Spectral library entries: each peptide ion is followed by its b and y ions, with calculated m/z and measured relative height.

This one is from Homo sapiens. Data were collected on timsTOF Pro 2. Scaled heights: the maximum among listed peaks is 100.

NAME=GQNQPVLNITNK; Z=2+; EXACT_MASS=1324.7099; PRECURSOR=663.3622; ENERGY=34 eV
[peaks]
898.536 ... 100 = y8
1026.594 ... 28 = y9
362.203 ... 26 = y3
186.087 ... 25 = b2
702.414 ... 25 = y6
475.287 ... 23 = y4
525.242 ... 19 = b5
428.189 ... 18 = b4
589.330 ... 18 = y5
1140.637 ... 18 = y10
261.156 ... 17 = y2
1179.612 ... 15 = b11
300.130 ... 14 = b3
801.483 ... 13 = y7
851.437 ... 11 = b8
624.310 ... 9 = b6
1065.569 ... 9 = b10
964.521 ... 9 = b9
737.394 ... 8 = b7

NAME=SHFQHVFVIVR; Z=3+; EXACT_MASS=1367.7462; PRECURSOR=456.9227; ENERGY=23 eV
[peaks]
572.835 ... 100 = y9++
633.408 ... 93 = y5
732.477 ... 59 = y6
319.146 ... 47 = b5++
368.680 ... 39 = b6++
491.748 ... 35 = b8++
637.284 ... 32 = b5
387.271 ... 29 = y3
869.536 ... 29 = y7
641.364 ... 29 = y10++
372.167 ... 28 = b3
883.421 ... 26 = b7
486.340 ... 22 = y4
500.225 ... 19 = b4
274.187 ... 13 = y2

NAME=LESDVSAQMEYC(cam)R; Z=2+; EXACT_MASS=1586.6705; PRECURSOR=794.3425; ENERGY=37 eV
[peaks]
445.193 ... 100 = b4
627.255 ... 82 = y4
1044.424 ... 80 = y8
957.392 ... 72 = y7
544.261 ... 55 = b5
702.330 ... 50 = b7
498.213 ... 50 = y3
830.389 ... 50 = b8
1143.492 ... 42 = y9
631.293 ... 33 = b6
961.430 ... 23 = b9
886.355 ... 20 = y6

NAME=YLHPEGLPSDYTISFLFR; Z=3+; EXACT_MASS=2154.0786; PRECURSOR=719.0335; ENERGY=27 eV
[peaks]
687.322 ... 100 = b12++
782.456 ... 94 = y6
787.380 ... 90 = b14++
669.372 ... 68 = y5
636.798 ... 64 = b11++
322.187 ... 60 = y2
555.267 ... 59 = b10++
996.515 ... 59 = y17++
673.343 ... 54 = y11++
1272.589 ... 52 = b11
523.787 ... 51 = y8++
454.237 ... 49 = b8++
442.255 ... 48 = y7++
391.732 ... 47 = y6++
581.301 ... 47 = y9++
414.214 ... 43 = b3
743.864 ... 40 = b13++
810.414 ... 40 = b7
883.504 ... 38 = y7
990.991 ... 36 = b17++
1373.637 ... 36 = b12
1046.567 ... 35 = y8
640.309 ... 32 = b5
1161.594 ... 31 = y9
1248.626 ... 27 = y10
1109.526 ... 25 = b10
582.340 ... 22 = y4
994.499 ... 21 = b9
871.443 ... 12 = y15++
435.271 ... 11 = y3

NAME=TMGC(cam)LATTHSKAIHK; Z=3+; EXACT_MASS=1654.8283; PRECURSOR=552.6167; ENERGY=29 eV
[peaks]
712.377 ... 100 = y13++
233.095 ... 97 = b2
290.117 ... 95 = b3
397.256 ... 78 = y3
547.309 ... 71 = y10++
683.420 ... 68 = y6
634.269 ... 62 = b6
603.851 ... 60 = y11++
921.526 ... 58 = y8
777.898 ... 57 = y14++
820.479 ... 57 = y7
973.423 ... 36 = b9
686.839 ... 8 = b13++

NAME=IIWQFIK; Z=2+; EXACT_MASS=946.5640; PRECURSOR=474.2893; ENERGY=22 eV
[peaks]
721.403 ... 100 = y5
227.175 ... 21 = b2
535.324 ... 16 = y4
413.255 ... 14 = b3
834.487 ... 13 = y6
407.265 ... 12 = y3
260.197 ... 10 = y2
688.382 ... 7 = b5

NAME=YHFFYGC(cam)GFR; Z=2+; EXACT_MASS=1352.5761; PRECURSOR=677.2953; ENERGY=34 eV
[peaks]
759.324 ... 100 = y6
301.130 ... 82 = b2
448.198 ... 65 = b3
1053.461 ... 63 = y8
595.266 ... 58 = b4
596.261 ... 51 = y5
815.351 ... 51 = b6
906.393 ... 44 = y7
1032.403 ... 38 = b8
539.240 ... 7 = y4

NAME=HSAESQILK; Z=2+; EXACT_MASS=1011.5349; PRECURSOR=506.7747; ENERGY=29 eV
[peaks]
640.269 ... 100 = b6
753.353 ... 65 = b7
788.451 ... 57 = y7
501.340 ... 37 = y4
866.437 ... 36 = b8
373.281 ... 35 = y3
425.178 ... 32 = b4
588.372 ... 30 = y5
875.483 ... 29 = y8
225.098 ... 26 = b2
260.197 ... 24 = y2
512.210 ... 24 = b5
717.414 ... 17 = y6

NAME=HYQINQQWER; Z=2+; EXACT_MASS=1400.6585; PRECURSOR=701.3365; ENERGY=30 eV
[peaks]
1101.544 ... 100 = y8
860.401 ... 82 = y6
973.485 ... 64 = y7
912.432 ... 64 = b7
784.374 ... 57 = b6
746.358 ... 51 = y5
301.130 ... 50 = b2
429.188 ... 45 = b3
1098.512 ... 40 = b8
618.299 ... 40 = y4
490.241 ... 39 = y3
1264.607 ... 37 = y9
542.272 ... 31 = b4
656.315 ... 29 = b5